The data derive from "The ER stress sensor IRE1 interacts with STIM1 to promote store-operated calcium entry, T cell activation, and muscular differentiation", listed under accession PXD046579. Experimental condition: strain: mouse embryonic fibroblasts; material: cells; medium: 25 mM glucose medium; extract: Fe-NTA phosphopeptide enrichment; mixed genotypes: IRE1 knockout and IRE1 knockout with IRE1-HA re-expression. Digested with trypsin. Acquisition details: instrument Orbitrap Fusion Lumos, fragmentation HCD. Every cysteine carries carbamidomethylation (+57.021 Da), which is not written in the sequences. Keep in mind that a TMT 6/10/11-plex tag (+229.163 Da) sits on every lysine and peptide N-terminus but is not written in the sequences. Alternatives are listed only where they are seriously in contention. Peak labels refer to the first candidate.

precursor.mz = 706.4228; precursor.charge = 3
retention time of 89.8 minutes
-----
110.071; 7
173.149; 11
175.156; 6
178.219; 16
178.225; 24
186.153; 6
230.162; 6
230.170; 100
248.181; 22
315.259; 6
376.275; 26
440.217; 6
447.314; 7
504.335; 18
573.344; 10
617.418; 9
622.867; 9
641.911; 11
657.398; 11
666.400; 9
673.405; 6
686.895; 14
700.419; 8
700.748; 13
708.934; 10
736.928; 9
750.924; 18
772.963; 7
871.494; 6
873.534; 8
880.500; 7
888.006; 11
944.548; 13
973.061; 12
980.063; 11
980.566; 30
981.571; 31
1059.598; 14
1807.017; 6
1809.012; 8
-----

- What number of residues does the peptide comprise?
  The peptide is 12 residues long.

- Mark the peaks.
  * 376.275 = y1
* 504.335 = y2
* 617.418 = y3
* 873.534 = y5
* 1059.598 = y7
* 708.934 = y8^2
* 772.963 = y9^2
* 888.006 = y11^2
* 573.344 = b3
* 622.867 = b7^2
* 686.895 = b8^2
* 750.924 = b9^2
* 871.494 = b11^2
* 315.259 = a1
* 700.419 = precursor-H2O^3
* 700.748 = precursor-NH3^3
* 230.170 = whole tag

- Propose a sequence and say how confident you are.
  LTEQKGEQQIQK (0.99)

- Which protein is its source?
  FACT complex subunit SPT16 (Supt16h, Q920B9), residues 493 to 504; it is shared, with other genes numbering 1.

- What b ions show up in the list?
  b3, b7, b8, b9 and b11.

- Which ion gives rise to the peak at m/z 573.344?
  m/z: 573.344 | Ion: b3 | Description: the first 3 residues (LTE), charge 1+

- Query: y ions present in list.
  y1, y2, y3, y5, y7, y8, y9 and y11.